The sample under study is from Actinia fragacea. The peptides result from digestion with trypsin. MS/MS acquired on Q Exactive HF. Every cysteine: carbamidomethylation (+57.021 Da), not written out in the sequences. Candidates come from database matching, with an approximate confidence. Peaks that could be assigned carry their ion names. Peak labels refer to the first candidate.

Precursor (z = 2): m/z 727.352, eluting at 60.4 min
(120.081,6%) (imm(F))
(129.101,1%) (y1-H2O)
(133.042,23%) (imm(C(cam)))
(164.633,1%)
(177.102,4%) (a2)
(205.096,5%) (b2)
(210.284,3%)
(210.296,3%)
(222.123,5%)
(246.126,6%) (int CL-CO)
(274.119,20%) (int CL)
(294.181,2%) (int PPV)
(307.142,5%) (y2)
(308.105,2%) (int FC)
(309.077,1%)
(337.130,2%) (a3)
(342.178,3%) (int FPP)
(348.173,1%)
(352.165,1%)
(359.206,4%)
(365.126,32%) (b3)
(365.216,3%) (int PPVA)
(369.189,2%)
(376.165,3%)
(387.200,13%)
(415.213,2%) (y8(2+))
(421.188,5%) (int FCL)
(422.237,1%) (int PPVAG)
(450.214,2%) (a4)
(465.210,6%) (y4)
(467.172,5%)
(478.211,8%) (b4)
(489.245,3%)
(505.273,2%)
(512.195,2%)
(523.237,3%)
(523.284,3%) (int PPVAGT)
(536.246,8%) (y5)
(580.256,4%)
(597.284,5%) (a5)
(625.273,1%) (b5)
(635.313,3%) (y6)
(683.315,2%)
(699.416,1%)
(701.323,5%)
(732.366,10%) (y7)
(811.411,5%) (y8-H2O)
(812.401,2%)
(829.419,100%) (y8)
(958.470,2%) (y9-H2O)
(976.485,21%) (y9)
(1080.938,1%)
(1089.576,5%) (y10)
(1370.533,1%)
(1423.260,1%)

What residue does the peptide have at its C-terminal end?
Lysine (K).

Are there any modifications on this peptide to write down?
No, none.

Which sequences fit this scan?
#1 GFCLFPPVAGTCK (confidence 0.99)

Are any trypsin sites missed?
No missed sites.

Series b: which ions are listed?
b2, b3, b4 and b5.

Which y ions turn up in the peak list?
y2, y4, y5, y6, y7, y8, y9 and y10.